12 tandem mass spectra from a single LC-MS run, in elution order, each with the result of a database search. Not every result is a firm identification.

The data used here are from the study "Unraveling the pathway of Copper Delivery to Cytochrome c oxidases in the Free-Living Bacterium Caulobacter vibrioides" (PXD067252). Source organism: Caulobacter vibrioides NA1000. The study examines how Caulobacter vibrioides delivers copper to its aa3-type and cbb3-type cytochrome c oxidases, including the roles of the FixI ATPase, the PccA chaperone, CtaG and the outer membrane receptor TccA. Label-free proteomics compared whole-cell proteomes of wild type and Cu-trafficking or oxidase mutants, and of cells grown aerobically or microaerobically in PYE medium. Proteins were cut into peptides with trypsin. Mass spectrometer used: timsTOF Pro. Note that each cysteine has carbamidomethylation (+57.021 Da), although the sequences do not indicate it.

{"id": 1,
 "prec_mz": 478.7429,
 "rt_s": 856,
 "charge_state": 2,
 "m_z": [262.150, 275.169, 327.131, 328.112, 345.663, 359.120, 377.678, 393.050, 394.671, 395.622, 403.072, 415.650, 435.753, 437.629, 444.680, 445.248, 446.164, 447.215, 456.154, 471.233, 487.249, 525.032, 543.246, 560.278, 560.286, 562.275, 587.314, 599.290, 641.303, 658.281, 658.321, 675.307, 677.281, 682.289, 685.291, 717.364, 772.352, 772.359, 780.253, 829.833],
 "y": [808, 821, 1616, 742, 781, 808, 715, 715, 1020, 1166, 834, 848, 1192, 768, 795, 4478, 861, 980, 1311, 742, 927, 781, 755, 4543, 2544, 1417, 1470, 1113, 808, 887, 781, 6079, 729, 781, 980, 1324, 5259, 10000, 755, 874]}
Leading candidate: IAPDDQAAR [very strong]
Modified residues: none; Chemical formula: C39H65N13O15; Theoretical neutral mass: 955.4723 Da; Protein: Xanthine and CO dehydrogenases maturation factor, XdhC/CoxF family (CCNA_03692, A0A0H3CE19); Order taken from the database: I1-A2, Q6-R9
Assigned peaks:
328.11  int. PDD
359.12  int. DDQ
377.68  y7-H2O^2+
445.25  y4
543.25  y5-NH3
560.28  y5
658.28  y6-NH3
675.31  y6
772.36  y7

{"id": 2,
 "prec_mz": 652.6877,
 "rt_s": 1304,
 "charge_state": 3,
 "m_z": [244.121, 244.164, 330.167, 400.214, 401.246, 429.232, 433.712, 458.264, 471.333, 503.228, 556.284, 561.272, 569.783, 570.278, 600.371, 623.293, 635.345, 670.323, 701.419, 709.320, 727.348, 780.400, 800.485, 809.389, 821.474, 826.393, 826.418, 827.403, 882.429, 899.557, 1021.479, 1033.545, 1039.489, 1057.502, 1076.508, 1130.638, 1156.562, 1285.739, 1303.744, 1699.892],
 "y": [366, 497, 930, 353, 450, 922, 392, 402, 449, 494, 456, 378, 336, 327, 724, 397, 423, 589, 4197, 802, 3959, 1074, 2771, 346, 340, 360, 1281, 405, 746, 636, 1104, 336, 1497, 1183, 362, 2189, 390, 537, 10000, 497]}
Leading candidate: KQGGQGNGVGSSVVTEVKPK [very strong]
Modified residues: none; Chemical formula: C82H142N26O29; Theoretical neutral mass: 1955.0436 Da; Protein: ATP-dependent Clp protease adapter protein ClpS (clpS, B8GZM8); Order taken from the database: K1-Q2, G3-G6, G10-S12, V17-K18, P19-K20
Assigned peaks:
244.16  y2
330.17  int. VTE
429.23  int. VVTE
433.71  b10-NH3^2+
458.26  int. TEVK
471.33  y4
556.28  b6
569.78  b13-H2O^2+
570.28  b13-NH3^2+
600.37  y5
670.32  b7
701.42  y6
727.35  b8
800.49  y7
809.39  b9-NH3
826.42  b9
899.56  y8
1039.49  b12-H2O
1057.50  b12
1130.64  y11
1156.56  b13
1699.89  y18

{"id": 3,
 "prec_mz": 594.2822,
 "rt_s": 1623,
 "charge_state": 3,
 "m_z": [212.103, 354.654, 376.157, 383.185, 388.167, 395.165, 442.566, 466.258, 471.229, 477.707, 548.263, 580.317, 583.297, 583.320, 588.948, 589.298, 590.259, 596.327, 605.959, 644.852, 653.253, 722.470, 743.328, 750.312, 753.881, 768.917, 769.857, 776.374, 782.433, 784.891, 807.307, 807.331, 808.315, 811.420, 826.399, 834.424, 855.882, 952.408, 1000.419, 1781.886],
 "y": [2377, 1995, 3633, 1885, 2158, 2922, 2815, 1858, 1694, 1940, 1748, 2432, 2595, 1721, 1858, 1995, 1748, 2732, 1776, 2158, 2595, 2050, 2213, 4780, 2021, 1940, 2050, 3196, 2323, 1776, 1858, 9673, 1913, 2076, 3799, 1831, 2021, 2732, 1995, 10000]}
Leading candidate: MGAQKPLTFGPDEM(ox)SR [strong]
Modified residues: oxidation on M14; Chemical formula: C75H121N21O25S2; Theoretical neutral mass: 1779.8284 Da; Protein: Phosphomannomutase/phosphoglucomutase (CCNA_02347, A0A0H3CAF5); Order taken from the database: M1-Q4, K5-T8, D12-R16
Assigned peaks:
388.17  b4
395.17  y7-H2O^2+
477.71  y8^2+
653.25  y5
750.31  y6
807.33  y7

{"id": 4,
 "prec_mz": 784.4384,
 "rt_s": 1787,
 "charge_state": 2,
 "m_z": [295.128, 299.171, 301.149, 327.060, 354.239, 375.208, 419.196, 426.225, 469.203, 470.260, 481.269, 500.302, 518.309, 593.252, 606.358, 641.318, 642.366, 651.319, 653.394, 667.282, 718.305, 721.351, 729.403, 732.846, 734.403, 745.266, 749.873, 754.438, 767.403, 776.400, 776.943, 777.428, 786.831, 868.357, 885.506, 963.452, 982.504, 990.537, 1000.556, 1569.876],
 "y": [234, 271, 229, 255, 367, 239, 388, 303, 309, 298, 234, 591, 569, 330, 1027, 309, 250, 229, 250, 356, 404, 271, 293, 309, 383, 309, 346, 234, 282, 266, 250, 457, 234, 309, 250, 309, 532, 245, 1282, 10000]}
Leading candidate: INEIVNNPRPFVR [strong]
Modified residues: none; Chemical formula: C70H114N22O19; Theoretical neutral mass: 1566.8631 Da; Protein: Single domain receiver protein CleB (cleB, A0A0H3C7W7); Order taken from the database: I1-E3, V5-N6, N7-R9, P10-R13
Assigned peaks:
470.26  b4
518.31  y4
606.36  y10^2+
754.44  y6-NH3
885.51  y7
982.50  y8-NH3

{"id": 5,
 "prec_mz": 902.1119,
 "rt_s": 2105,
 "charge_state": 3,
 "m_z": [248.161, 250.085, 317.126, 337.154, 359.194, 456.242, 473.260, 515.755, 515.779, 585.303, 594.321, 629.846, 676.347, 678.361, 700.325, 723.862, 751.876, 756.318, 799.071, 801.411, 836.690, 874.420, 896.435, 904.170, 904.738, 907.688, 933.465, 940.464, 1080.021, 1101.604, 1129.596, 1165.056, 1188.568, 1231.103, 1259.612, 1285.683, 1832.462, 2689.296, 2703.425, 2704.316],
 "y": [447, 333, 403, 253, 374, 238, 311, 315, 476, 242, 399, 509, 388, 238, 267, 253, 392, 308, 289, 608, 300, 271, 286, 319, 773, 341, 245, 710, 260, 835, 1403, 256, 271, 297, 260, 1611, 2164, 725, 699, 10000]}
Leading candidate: IMLHVHQNGVGVCGVYTYEVAETK [strong]
Modified residues: only the fixed ones; Chemical formula: C119H186N32O36S2; Theoretical neutral mass: 2703.3149 Da; Protein: ATP-dependent Clp protease adapter protein ClpS (clpS, B8GZM8); Order taken from the database: I1-V10, G11-V12, E19-E22, T23-K24
Assigned peaks:
248.16  y2
317.13  int. GVC
359.19  y3-H2O
585.30  b11-NH3^2+
676.35  y6
751.88  b14^2+
801.41  b15^2+
874.42  b16-NH3^2+
896.44  precursor-NH3^3+
933.47  b17^2+
940.46  y8
1101.60  a10
1129.60  b10
1165.06  y21-H2O^2+
1259.61  y11
1285.68  b12
2704.32  precursor

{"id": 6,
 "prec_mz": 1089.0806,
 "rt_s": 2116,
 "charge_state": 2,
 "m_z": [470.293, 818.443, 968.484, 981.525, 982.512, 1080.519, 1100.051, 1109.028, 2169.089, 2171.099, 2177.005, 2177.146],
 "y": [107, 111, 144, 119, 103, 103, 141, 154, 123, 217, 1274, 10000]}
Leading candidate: LKIDGQYYPIEDAPALDKK [weak]
Assigned peaks:
470.29  b4
818.44  b7
968.48  y17^2+
2177.15  precursor

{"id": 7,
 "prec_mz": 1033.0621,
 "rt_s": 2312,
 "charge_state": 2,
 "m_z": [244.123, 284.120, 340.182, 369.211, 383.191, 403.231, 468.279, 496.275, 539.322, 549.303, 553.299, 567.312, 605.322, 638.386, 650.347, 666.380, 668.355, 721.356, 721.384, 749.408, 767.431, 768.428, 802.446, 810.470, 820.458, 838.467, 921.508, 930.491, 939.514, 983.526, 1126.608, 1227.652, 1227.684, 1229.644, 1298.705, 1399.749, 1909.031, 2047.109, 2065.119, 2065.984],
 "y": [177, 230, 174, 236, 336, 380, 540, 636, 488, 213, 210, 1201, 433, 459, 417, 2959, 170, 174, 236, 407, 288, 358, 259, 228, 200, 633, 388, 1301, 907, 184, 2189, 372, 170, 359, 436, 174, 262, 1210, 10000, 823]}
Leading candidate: VGPEIAVTATPVPLDTTNAAK [very strong]
Modified residues: none; Chemical formula: C91H153N23O31; Theoretical neutral mass: 2064.1103 Da; Protein: Conserved hypothetical membrane protein (CCNA_00707, A0A0H3C6E7); Order taken from the database: P3-E4, P11-V12, P13-D15, N18-K21
Assigned peaks:
369.21  int. ATPV
383.19  b4
403.23  y4
468.28  a5
496.28  b5
539.32  a6
549.30  b6-H2O
567.31  b6
605.32  y6
638.39  a7
666.38  b7
749.41  b8-H2O
767.43  b8
810.47  a9
820.46  b9-H2O
838.47  b9
921.51  b10-H2O
930.49  y9
939.51  b10
983.53  y20^2+
1126.61  y11
1227.65  y12
1298.71  y13
1399.75  y14
1909.03  y19
2065.12  precursor

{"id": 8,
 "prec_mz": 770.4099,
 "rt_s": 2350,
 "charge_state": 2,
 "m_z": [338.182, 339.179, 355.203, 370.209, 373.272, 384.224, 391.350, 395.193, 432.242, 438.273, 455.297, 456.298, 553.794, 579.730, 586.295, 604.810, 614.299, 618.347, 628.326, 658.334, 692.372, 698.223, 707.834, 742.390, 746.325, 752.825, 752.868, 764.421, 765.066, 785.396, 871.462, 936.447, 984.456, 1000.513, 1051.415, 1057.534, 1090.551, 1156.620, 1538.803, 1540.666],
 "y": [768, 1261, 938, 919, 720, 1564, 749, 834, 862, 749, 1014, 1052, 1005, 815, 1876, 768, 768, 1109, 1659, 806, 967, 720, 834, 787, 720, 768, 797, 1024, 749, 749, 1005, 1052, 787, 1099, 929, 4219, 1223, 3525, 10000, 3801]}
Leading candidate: LAAQVGELTAFTYR [strong]
Modified residues: none; Chemical formula: C70H110N18O21; Theoretical neutral mass: 1538.8093 Da; Protein: Uncharacterized protein (CCNA_01371, A0A0H3C971); Order taken from the database: L1-Q4, L8-A10, F11-T12, Y13-R14
Assigned peaks:
338.18  y2
370.21  int. AAQV
384.22  b4
586.30  y4
764.42  b8-H2O
871.46  y7
1000.51  y8
1057.53  y9
1156.62  y10

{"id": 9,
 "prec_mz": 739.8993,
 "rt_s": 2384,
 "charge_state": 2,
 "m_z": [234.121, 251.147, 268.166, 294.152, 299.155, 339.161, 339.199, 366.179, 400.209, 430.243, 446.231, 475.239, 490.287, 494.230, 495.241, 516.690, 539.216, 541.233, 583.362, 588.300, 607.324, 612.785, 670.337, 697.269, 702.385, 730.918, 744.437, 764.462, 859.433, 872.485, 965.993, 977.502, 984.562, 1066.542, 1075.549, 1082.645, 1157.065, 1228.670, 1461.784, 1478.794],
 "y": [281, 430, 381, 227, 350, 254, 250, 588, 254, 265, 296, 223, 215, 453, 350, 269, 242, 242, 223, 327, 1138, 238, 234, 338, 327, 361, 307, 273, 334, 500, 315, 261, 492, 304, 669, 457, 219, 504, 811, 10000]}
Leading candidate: HLDQLEALAAEIR [strong]
Modified residues: none; Chemical formula: C64H107N19O21; Theoretical neutral mass: 1477.7889 Da; Protein: Short chain dehydrogenase (CCNA_00681, A0A0H3C4D1); Order taken from the database: H1-L2, E6-R13
Assigned peaks:
251.15  b2
366.18  b3
494.23  b4
607.32  b5
872.49  y8
1228.67  y11
1478.79  precursor

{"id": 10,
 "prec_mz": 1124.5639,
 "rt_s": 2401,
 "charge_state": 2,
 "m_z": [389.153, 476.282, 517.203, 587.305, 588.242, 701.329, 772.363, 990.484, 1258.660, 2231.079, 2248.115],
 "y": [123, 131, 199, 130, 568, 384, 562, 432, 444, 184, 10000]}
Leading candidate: DAMAQAIAFAPTAYAAHASTLR [strong]
Modified residues: none; Chemical formula: C99H154N28O30S; Theoretical neutral mass: 2247.1106 Da; Protein: Cyclase homology domain protein (CCNA_01481, A0A0H3C870); Order taken from the database: D1-A4, F9-A10, P11-A18, S19-R22
Assigned peaks:
389.15  b4
476.28  y4
517.20  b5
588.24  b6
701.33  b7
772.36  b8
990.48  b10
1258.66  y12
2248.12  precursor

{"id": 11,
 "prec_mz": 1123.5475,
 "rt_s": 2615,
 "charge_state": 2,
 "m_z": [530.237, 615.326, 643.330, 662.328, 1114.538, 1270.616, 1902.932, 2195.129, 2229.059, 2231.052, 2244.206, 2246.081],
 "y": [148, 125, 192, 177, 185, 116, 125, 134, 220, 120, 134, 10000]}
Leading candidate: MNVGQIFETHLGWACANLGK [weak]
Assigned peaks:
530.24  b5
615.33  a6
643.33  b6
662.33  y6
1114.54  precursor-H2O^2+
1270.62  b11
2246.08  precursor

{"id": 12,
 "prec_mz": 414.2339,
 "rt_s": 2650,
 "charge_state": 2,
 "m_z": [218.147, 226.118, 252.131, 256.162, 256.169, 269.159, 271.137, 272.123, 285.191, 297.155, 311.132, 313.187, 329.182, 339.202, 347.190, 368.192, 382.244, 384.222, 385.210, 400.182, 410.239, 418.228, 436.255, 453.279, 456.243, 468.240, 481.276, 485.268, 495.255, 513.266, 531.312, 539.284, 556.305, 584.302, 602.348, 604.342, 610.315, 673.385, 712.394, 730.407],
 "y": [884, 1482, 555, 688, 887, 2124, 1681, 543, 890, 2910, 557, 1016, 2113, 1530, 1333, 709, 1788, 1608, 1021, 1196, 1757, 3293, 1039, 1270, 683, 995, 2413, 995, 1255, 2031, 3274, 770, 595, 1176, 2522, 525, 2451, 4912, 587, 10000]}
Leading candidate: GPELAAAAK [weak]; alternatively PGELAAAAK [very weak]
Assigned peaks under the best match:
218.15  y2
468.24  b5
539.28  b6
610.32  b7
673.39  y7